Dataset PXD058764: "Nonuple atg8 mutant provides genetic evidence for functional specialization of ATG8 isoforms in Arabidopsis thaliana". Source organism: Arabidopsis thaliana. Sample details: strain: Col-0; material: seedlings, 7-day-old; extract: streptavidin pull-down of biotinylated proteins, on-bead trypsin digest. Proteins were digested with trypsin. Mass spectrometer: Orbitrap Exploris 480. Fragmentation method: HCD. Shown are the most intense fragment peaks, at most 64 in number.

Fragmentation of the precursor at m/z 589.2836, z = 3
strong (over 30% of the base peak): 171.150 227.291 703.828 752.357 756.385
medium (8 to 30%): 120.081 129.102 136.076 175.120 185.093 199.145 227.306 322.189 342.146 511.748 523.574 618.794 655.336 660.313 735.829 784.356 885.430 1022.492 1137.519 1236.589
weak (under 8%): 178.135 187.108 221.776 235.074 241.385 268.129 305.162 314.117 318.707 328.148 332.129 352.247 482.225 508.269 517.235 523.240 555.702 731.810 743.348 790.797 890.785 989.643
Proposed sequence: VVPSM(+15.99)VDHETFWFR
Estimated probability: 99%
Mods: oxidation on M5
Calculated monoisotopic mass: 1764.8294 Da
Matched intensity: 72%
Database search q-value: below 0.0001
Neutral mass: 1764.829 Da
Stretches of unproven order: S4-M5
What each peak is:
171.150,a2
703.828,y11-CH4SO²⁺
752.357,y12-CH4SO²⁺
756.385,y5
1137.519,y8
784.356,y12²⁺
199.145,b2
885.430,y6
1022.492,y7
175.120,y1
1236.589,y9
735.829,y11²⁺
185.093,int(PS)
523.574,y12³⁺ M+1
120.081,imm F
511.748,y7²⁺
655.336,y4
322.189,y2
618.794,y9²⁺
332.129,int(PSM(+15.99))
523.240,y12³⁺
508.269,y3
314.117,int(PSM(+15.99)-H2O)
235.074,int(SM(+15.99))
305.162,y2-NH3